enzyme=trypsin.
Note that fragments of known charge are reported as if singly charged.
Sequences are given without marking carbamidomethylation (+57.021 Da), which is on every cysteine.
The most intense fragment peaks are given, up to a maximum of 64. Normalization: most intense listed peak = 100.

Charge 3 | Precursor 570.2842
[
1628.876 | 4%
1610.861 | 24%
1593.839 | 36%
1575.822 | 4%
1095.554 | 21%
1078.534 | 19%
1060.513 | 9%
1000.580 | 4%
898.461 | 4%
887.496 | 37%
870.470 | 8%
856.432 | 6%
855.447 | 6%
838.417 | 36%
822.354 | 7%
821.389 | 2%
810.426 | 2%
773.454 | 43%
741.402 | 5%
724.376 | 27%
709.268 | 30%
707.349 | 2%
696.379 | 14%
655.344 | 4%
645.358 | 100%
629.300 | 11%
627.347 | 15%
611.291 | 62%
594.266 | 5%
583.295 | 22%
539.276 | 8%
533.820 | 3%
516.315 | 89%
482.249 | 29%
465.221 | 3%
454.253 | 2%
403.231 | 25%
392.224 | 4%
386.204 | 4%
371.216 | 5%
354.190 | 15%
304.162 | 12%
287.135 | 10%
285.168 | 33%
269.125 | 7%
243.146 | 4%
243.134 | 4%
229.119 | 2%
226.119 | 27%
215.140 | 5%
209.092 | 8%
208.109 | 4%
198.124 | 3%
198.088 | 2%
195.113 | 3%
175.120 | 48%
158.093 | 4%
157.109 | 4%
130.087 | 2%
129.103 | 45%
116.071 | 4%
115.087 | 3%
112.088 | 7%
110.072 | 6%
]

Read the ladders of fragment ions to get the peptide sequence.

Charge 3+ and m/z 570.2842 put the neutral mass of the precursor at 1707.831 Da.

y ladder from the C-terminus, baseline water + proton = 19.018:
y1 175.120: +156.102 = R
y2 304.162: +129.042 = E
y3 403.231: +99.069 = V
y4 516.315: +113.084 = L/I
y5 645.358: +129.043 = E
y6 773.454: +128.096 = K
y7 887.496: +114.042 = N
y8 1000.580: +113.084 = L/I
Taking the last y ion from MH+ leaves 708.26 = a gap (residues unknown)

b series, N-terminal end first, starting from the mass of a proton (1.007):
b2 285.168: +284.161 = possibly Q + R
b(n) 709.268: +424.100 = a gap (residues unknown)
b(n) 822.354: +113.086 = L/I

These singly charged ions give only part of the sequence: [284.161][424.100]LNKELVER. I and L are not distinguished.

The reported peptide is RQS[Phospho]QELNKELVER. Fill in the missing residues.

284.161 = RQ (calculated 284.160)
424.100 = S[Phospho]QE (calculated 424.100)
Total: 1707.831 Da calculated, 1707.831 Da from the precursor.

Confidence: very strong
Fragment ions: 175.12 y1, 304.16 y2, 403.23 y3, 516.32 y4, 645.36 y5, 773.45 y6, 887.50 y7, 1000.58 y8, 285.17 b2, 709.27 b5, 822.35 b6, 157.11 y1-H2O, 158.09 y1-NH3, 287.14 y2-NH3, 386.20 y3-NH3, 627.35 y5-H2O, 870.47 y7-NH3, 354.19 b3-H3PO4, 482.25 b4-H3PO4, 611.29 b5-H3PO4, 724.38 b6-H3PO4, 838.42 b7-H3PO4, 1095.55 b9-H3PO4, 215.14 EL-CO internal, 229.12 VE internal, 243.13 EL internal, 243.15 NK internal, 112.09 immonium R-NH3